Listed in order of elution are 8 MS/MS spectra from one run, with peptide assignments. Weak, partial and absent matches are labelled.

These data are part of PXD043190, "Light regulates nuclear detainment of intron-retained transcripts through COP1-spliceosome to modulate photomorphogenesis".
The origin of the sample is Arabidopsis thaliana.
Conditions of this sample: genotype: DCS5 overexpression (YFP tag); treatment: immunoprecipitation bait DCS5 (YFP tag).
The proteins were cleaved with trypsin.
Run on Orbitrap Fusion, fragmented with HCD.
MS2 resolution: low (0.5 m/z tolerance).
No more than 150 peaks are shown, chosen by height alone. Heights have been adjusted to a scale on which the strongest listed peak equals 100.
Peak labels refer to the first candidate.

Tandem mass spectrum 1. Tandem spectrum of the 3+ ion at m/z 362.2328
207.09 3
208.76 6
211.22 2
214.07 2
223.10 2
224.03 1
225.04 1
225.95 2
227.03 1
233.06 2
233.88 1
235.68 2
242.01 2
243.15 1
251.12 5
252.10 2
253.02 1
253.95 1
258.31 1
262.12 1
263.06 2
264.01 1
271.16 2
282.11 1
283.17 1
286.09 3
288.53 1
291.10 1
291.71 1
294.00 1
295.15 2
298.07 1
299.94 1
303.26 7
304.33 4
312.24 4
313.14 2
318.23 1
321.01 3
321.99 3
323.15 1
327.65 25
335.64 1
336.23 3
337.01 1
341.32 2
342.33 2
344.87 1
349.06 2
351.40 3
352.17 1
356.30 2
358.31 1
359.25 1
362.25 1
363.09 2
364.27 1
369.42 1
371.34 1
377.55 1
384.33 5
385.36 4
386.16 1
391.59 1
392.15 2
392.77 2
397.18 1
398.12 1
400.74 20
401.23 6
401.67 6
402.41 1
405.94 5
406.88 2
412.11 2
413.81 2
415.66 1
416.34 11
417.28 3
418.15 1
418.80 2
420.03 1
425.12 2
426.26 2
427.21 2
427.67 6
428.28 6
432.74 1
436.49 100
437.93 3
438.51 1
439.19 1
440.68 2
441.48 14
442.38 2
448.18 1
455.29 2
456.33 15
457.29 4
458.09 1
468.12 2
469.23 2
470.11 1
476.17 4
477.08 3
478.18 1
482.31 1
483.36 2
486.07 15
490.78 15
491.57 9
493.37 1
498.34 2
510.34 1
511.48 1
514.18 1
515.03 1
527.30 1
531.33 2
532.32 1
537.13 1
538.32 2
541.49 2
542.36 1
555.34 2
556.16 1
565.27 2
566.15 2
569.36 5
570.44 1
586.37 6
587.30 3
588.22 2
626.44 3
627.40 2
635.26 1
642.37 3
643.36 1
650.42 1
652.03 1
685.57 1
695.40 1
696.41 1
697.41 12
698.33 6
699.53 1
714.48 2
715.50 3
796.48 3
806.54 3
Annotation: none made
ID: unidentified

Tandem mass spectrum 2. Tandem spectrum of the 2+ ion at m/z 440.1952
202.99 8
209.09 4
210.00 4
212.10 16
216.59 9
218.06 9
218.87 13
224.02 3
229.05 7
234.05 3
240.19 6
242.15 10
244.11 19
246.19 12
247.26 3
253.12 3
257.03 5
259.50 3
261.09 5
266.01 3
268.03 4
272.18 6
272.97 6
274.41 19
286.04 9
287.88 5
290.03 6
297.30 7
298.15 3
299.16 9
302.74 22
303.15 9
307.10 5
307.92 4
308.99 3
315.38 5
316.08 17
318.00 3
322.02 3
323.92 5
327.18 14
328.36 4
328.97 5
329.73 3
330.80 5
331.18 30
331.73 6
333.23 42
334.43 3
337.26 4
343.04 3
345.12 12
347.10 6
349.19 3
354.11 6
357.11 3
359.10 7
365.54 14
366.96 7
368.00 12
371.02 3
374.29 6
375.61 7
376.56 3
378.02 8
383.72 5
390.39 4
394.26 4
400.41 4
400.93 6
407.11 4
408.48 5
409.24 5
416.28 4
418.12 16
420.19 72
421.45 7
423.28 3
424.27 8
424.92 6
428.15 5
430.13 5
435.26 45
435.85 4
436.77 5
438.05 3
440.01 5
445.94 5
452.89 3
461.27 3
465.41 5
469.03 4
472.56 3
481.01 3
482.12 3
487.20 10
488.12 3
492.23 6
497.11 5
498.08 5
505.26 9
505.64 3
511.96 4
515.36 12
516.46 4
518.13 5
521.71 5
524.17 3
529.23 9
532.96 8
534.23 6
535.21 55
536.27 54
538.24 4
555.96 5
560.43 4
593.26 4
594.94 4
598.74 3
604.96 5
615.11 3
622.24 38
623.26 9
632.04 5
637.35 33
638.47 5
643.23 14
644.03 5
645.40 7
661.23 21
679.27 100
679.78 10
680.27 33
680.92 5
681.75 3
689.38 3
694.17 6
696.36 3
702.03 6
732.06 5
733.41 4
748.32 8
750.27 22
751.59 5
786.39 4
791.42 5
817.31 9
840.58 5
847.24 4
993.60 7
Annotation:
  333.23 y2 +WK
  420.19 y3 +S
  535.21 y4 +D
  622.24 y5 +S
  679.27 y6 +G
  750.27 y7 +A
  345.12 b4
  316.08 y2-NH3
  661.23 y6-H2O
  327.18 b4-H2O
  529.23 b6-H2O
  623.26 y5 M+1
ID: EAGSDSWK, 0.95

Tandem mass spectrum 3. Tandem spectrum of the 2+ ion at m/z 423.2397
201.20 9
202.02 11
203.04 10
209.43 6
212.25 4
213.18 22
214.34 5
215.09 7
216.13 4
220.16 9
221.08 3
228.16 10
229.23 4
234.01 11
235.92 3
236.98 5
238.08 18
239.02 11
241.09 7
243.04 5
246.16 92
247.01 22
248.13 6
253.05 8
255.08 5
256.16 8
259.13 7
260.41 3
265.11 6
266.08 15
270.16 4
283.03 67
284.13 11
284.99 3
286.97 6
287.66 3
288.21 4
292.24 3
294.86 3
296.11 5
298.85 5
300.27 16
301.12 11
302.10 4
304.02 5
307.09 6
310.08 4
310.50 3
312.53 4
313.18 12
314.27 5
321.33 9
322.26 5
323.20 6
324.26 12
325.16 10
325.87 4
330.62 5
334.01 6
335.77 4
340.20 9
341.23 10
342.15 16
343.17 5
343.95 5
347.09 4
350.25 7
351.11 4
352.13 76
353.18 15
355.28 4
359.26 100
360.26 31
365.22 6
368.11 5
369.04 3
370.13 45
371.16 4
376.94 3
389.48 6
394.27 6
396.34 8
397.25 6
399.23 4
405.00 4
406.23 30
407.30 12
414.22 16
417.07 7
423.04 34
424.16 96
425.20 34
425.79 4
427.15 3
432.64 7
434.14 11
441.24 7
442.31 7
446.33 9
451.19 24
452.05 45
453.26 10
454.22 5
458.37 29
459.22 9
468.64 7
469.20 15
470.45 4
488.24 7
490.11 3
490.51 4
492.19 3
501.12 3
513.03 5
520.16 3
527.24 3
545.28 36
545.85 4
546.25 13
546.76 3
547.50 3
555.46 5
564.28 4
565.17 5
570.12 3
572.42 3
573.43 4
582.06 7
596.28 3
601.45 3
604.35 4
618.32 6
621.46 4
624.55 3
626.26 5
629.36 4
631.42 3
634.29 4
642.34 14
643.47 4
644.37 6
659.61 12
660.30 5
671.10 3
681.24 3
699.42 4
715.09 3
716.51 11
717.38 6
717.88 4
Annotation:
  246.16 y2 +VK
  359.26 y3 +L
  458.37 y4 +V
  545.28 y5 +S
  716.51 y7 +GN
  228.16 y2-H2O
  341.23 y3-H2O
  283.03 b3-H2O
  370.13 b4-H2O
  469.20 b5-H2O
  414.22 precursor-H2O^2
  360.26 y3 M+1
  459.22 y4 M+1
  717.38 y7 M+1
ID: EGNSVLVK, 0.95

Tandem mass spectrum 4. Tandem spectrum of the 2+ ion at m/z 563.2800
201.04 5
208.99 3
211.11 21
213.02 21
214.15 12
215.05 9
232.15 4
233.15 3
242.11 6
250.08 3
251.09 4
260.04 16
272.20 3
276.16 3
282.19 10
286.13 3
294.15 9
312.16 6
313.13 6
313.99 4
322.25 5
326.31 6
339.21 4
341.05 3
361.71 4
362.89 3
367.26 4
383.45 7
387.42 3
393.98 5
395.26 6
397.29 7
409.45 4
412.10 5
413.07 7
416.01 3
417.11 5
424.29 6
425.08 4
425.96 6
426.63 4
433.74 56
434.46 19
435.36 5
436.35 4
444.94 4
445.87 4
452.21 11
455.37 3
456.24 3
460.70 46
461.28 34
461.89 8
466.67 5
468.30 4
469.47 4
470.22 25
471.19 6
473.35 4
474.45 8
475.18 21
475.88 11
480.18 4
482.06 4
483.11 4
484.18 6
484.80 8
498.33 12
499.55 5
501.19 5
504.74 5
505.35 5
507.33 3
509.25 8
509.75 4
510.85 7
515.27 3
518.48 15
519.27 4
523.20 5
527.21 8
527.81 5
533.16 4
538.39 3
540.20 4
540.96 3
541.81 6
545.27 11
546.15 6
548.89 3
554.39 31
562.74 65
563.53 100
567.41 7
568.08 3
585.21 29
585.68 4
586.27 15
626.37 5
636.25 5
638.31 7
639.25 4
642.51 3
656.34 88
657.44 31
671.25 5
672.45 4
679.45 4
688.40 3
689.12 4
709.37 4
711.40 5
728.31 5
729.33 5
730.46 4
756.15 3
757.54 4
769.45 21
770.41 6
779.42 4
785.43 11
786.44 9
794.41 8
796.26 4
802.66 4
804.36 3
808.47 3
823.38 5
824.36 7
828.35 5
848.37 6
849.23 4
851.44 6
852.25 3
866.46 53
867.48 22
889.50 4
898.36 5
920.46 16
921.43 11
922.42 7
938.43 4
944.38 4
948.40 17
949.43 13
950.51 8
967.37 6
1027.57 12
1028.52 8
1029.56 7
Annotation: none made
ID: none found

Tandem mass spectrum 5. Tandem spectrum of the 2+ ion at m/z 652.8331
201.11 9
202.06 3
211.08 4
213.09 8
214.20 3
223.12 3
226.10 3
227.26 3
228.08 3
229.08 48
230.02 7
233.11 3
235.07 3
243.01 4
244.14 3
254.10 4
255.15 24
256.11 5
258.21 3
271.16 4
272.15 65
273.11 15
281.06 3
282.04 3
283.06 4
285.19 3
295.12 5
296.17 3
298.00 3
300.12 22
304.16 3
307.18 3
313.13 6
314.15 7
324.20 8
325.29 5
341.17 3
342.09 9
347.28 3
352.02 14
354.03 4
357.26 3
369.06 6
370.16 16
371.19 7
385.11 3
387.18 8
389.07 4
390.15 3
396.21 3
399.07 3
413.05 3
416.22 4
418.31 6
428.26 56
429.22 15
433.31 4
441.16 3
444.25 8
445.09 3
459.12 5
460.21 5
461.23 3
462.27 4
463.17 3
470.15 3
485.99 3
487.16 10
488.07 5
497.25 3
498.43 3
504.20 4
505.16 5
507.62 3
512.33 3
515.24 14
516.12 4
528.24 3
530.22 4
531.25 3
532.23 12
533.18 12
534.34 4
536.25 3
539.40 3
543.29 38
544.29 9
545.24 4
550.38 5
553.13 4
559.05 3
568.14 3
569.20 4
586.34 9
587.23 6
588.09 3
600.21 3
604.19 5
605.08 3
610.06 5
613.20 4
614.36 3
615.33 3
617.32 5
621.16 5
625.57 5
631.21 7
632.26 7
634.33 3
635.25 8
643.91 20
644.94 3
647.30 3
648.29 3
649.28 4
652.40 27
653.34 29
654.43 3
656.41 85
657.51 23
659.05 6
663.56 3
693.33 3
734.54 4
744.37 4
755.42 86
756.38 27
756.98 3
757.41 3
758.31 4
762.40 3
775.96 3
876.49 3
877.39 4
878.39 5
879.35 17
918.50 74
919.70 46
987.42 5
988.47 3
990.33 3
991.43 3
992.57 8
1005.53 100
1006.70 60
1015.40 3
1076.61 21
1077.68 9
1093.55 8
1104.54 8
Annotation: none made
ID: unknown

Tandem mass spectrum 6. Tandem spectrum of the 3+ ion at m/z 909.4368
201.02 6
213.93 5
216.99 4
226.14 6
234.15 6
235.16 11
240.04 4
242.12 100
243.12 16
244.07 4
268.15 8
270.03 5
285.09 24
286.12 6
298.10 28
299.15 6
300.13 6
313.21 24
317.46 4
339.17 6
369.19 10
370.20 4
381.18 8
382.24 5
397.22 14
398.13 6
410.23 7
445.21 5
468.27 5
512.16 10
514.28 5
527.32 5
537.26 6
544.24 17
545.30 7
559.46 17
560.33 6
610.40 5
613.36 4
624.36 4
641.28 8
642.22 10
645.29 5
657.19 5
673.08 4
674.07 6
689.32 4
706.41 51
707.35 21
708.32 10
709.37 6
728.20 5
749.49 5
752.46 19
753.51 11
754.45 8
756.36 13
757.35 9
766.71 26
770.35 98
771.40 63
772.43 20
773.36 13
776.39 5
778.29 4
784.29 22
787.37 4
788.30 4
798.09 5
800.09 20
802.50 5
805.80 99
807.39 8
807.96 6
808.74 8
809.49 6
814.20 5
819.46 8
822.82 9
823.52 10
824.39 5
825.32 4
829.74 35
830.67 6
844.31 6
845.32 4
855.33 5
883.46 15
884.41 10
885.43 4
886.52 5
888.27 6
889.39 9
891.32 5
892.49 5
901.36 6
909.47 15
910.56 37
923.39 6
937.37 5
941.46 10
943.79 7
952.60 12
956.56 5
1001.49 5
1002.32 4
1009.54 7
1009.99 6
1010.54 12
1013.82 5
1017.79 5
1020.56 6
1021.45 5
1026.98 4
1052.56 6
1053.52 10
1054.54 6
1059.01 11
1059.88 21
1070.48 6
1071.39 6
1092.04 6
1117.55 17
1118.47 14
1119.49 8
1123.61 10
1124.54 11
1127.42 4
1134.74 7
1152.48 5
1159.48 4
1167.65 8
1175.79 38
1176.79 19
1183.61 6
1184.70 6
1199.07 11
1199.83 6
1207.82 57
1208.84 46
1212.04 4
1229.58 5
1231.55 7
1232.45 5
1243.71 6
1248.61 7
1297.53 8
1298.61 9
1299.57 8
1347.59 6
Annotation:
  234.15 y2 +SK
  381.18 y3 +M(ox)
  544.24 y4 +Y
  770.35 y6 +PE
  883.46 y7 +I
  1020.56 y8 +H
  1117.55 y9 +P
  559.46 y9^2
  1231.55 y10 +N
  1059.01 y18^2
  706.41 y18^3
  1123.61 y19^2 +E
  1207.82 y21^2 +PA
  242.12 b3 +AGL
  313.21 b4 +A
  410.23 b5 +P
  610.40 b7 +AE
  1092.04 b21^2
  805.80 b16^2 or y21^3
  545.30 y4 M+1
  771.40 y6 M+1
  884.41 y7 M+1
  1118.47 y9 M+1
  1232.45 y10 M+1
ID: AGLAPAEVDEDGKEINPHIPEYM(ox)SK, 0.99

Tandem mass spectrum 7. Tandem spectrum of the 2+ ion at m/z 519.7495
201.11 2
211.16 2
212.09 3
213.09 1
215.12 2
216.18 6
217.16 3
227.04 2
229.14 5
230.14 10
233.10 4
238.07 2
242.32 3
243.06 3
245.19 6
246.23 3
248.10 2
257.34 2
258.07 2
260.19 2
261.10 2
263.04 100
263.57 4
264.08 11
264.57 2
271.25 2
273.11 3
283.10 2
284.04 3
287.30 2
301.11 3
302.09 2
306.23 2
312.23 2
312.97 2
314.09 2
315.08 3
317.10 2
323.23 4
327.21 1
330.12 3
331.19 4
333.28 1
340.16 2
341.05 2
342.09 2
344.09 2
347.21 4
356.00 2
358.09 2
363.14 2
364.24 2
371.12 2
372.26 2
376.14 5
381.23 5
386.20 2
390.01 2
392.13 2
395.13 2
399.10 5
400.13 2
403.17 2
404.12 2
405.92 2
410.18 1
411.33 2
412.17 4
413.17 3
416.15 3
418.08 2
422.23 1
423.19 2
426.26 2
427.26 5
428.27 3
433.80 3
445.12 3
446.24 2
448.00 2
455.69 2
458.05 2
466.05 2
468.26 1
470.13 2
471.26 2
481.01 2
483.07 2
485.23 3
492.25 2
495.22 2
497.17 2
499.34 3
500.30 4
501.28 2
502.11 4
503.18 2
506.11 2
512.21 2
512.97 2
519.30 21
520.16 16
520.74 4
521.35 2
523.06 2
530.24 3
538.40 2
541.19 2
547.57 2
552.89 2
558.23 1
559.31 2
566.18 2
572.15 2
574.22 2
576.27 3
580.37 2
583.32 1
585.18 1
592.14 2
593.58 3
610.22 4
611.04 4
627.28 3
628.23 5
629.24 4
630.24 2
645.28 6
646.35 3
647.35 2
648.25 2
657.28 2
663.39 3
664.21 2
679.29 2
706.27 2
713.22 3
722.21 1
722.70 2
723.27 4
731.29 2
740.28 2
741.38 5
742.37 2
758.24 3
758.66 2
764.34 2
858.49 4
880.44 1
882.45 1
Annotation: none made
ID: no confident match

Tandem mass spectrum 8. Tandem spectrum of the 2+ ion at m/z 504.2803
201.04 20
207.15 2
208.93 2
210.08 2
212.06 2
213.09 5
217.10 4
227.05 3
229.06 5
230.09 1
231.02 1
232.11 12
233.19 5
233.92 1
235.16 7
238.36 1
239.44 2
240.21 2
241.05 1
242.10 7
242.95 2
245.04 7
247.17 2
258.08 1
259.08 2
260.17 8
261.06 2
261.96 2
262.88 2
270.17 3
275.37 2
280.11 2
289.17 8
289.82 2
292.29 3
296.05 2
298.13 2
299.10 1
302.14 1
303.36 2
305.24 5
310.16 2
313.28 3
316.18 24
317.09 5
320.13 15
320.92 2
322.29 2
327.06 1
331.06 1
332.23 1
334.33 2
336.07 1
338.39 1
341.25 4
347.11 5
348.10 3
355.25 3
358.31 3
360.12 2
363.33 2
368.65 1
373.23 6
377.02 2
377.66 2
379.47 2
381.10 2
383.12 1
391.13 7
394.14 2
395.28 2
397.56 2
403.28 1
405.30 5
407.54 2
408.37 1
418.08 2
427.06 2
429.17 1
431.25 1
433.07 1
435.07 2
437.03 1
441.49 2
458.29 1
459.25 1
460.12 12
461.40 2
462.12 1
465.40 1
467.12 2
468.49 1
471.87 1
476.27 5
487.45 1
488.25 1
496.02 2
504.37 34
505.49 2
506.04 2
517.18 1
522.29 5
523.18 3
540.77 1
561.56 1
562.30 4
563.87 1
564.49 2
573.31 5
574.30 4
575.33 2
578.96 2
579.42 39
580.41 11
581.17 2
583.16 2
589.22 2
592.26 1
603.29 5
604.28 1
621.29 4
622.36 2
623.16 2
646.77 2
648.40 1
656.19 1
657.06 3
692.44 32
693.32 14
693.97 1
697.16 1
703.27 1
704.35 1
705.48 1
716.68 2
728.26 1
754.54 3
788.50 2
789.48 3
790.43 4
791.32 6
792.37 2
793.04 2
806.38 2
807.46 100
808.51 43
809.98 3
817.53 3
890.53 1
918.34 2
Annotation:
  322.29 y2 +FR
  522.29 y4 +SI
  579.42 y5 +G
  692.44 y6 +L
  807.46 y7 +D
  201.04 b2 +SI
  316.18 b3 +D
  573.31 b6 +LGS
  562.30 y5-NH3
  789.48 y7-H2O
  790.43 y7-NH3
  580.41 y5 M+1
  693.32 y6 M+1
  808.51 y7 M+1
ID: SIDLGSIFR, 0.85 / anything else, 0.15